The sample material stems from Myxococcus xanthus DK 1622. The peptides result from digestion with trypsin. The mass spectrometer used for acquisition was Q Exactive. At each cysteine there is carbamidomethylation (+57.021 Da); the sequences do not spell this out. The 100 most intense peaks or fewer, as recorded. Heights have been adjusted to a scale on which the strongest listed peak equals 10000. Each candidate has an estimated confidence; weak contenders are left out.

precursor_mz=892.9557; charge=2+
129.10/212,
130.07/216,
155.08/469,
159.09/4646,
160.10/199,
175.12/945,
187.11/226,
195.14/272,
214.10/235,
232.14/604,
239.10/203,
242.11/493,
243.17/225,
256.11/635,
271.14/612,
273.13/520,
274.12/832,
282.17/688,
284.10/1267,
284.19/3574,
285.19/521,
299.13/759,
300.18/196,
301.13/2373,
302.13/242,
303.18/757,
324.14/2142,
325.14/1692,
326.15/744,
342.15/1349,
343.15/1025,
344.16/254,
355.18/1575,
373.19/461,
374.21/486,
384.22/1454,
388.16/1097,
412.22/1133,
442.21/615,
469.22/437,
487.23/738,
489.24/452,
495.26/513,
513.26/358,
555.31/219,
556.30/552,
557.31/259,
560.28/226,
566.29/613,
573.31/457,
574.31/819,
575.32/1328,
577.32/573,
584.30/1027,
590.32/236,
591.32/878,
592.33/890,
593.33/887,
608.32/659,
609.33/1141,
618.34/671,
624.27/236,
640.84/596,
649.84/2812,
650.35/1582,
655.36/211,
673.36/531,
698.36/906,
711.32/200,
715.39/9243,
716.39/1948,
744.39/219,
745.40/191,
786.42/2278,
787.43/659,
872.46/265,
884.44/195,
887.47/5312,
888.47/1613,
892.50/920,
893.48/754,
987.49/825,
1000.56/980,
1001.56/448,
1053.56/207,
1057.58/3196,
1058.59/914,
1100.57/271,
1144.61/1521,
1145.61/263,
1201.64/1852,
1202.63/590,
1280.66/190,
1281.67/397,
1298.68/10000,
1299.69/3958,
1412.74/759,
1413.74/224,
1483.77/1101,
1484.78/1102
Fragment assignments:
155.08  PG internal
159.09  imm(W)
160.10  imm(W) isotope
175.12  y1
187.11  b2
232.14  y2
242.11  PGS internal
256.11  SW-H2O internal
273.13  WN-CO internal
274.12  SW internal
299.13  PGSG internal
301.13  WN internal
302.13  WN internal isotope
303.18  y3
355.18  b3-H2O
373.19  b3
374.21  y4
388.16  SWN internal
412.22  PGSGI internal
469.22  b4-H2O
487.23  b4
618.34  y6
624.27  b6-NH3
640.84  y14-H2O^2
649.84  y14^2
650.35  y14^2 isotope
698.36  y7-NH3
715.39  y7
716.39  y7 isotope
786.42  y8
787.43  y8 isotope
884.44  precursor-NH3^2
887.47  y9
888.47  y9 isotope
1000.56  y10
1057.58  y11
1058.59  y11 isotope
1144.61  y12
1145.61  y12 isotope
1201.64  y13
1202.63  y13 isotope
1281.67  y14-NH3
1298.68  y14
1299.69  y14 isotope
1412.74  y15
1413.74  y15 isotope
Putative peptide: VSWNPGSGITAPPFAAGR (99%)
PTMs: none | Formula: C81H121N23O23 | Intensity explained: 66% | Cleavages seen: 15 of 17 | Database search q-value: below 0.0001 | Observed mass: 1783.897 Da | Order not shown by the fragments: V1-S2, P13-F14